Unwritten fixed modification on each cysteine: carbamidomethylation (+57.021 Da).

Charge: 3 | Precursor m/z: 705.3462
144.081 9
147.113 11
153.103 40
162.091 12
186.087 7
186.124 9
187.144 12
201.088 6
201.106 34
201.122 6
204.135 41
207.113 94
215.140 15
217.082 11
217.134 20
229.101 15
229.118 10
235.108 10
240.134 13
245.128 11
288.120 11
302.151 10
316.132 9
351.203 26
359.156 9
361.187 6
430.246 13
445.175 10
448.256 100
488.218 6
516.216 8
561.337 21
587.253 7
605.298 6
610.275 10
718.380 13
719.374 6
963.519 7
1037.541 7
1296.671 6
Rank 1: SFPMSEAAQKDDFVLPFGK, probability 0.90
Modifications: none
Calculated monoisotopic mass: 2113.0190 Da
Error: -1.1 ppm
Cleavages seen: 7 of 18
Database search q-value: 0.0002
Protein: Pyruvate dehydrogenase E1 component subunit beta (MMYC01_206858, A0A175W190)
Residues: 227-245
Taxon: Madurella mycetomatis
Measured neutral mass: 2113.017 Da
Peptide ends: one end was not made by the enzyme
Peak assignments:
| m/z | ion |
|---|---|
| 147.113 | y1 |
| 186.124 | y2-H2O |
| 201.088 | int EA |
| 201.106 | int PM-CO |
| 204.135 | y2 |
| 207.113 | a2 |
| 217.082 | int SE |
| 217.134 | int FP-CO |
| 229.101 | int PM |
| 235.108 | b2 |
| 245.128 | int FP |
| 288.120 | int SEA |
| 302.151 | int PFG |
| 316.132 | int PMS |
| 351.203 | y3 |
| 359.156 | int KDD |
| 430.246 | y4-H2O |
| 445.175 | int PMSE |
| 448.256 | y4 |
| 516.216 | int PMSEA |
| 561.337 | y5 |
| 587.253 | int PMSEAA |
| 718.380 | y13^2+ |

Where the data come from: Material from Madurella mycetomatis was analysed. Digest: trypsin. Instrument and fragmentation method: Q Exactive, HCD.